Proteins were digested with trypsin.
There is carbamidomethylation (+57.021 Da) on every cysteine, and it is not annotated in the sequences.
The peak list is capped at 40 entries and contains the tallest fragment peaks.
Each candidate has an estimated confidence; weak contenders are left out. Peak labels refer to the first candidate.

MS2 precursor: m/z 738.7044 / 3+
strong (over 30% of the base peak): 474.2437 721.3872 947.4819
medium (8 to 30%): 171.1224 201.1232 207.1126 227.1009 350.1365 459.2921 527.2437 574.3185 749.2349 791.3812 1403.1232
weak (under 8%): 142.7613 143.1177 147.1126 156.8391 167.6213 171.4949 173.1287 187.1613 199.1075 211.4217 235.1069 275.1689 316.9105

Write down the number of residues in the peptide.
19 residues.

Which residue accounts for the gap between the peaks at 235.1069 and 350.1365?
The two peaks differ by 115.0296; this matches aspartate (D), residue mass 115.0269.

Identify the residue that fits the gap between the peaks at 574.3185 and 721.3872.
Between the peaks lies a gap of 147.0687, matching phenylalanine (F), for which the residue mass is 147.0684.

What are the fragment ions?
147.1126: y1 +K
275.1689: y2 +Q
459.2921: y4 +AL
574.3185: y5 +N[+0.9840]
721.3872: y6 +F
947.4819: y8 +PE
474.2437: y8 2+
235.1069: b2 +AY
350.1365: b3 +D
207.1126: a2
173.1287: internal LS-CO
199.1075: internal PE-CO
201.1232: internal LS
227.1009: internal PE

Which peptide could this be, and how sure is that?
AYDLTNLSEFLPEFN[+0.9840]ALQK (high)

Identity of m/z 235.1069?
The m/z 235.1069 peak is b2, meaning the first 2 residues (AY), charge 1+.